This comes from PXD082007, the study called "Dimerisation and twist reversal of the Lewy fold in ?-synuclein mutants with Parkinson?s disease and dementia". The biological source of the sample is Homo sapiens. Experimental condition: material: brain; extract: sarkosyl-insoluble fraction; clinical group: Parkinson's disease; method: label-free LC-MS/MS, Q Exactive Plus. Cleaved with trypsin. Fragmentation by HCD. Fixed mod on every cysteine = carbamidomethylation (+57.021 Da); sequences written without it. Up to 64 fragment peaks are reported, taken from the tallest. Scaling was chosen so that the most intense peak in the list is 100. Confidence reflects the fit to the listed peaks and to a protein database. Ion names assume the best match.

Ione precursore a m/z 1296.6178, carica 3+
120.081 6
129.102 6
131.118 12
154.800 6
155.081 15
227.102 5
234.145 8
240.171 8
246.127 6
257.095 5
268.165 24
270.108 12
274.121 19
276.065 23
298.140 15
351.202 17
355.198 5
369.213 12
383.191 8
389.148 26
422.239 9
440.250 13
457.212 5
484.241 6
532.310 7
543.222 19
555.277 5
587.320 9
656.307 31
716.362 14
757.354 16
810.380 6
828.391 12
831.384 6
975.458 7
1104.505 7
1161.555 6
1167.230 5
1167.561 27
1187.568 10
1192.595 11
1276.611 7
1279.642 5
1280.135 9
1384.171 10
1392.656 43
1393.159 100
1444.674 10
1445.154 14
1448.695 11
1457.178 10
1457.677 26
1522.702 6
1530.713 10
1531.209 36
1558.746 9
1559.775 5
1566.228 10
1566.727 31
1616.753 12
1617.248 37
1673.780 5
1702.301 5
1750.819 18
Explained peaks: y2 (234.15); y5 (532.31); y13 (1673.78); y20++ (1187.57); y22++ (1279.64); y24++ (1392.66); y25++ (1457.18); y26++ (1530.71); y27++ (1566.23); y28++ (1616.75); y31+++ (1167.23); b2 (274.12); b3 (389.15); b5 (543.22); b6 (656.31); b7 (757.35); b8 (828.39); b9 (975.46); b10 (1104.51); y1-H2O (129.10); y24-NH3++ (1384.17); y25-NH3++ (1448.70); b8-H2O (810.38); a2 (246.13); internal-PGL (268.17); internal-DPG (270.11); internal-PEA (298.14); internal-PGLT (369.21); internal-DPGL (383.19); internal-PGLTA (440.25); internal-PGLTAF (587.32); immonium F (120.08); y22++ iso1 (1280.14); y24++ iso1 (1393.16); y25++ iso1 (1457.68); y26++ iso1 (1531.21); y27++ iso1 (1566.73); y28++ iso1 (1617.25)
Peptide call: ICDPGLTAFEPEALGNLVEGMDFHRFYFENALSK
Estimated confidence: 90%
Mods: only the fixed ones
Elemental formula: C176H259N43O53S2
Monoisotopic mass: 3886.8335 Da
Precursor error: -0.5 ppm
Explained intensity: 71%
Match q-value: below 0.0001
Residues whose order the peaks leave open: I1-C2, P4-G5, P11-E12, A13-L14, G15-M21, D22-E29, N30-L32, S33-K34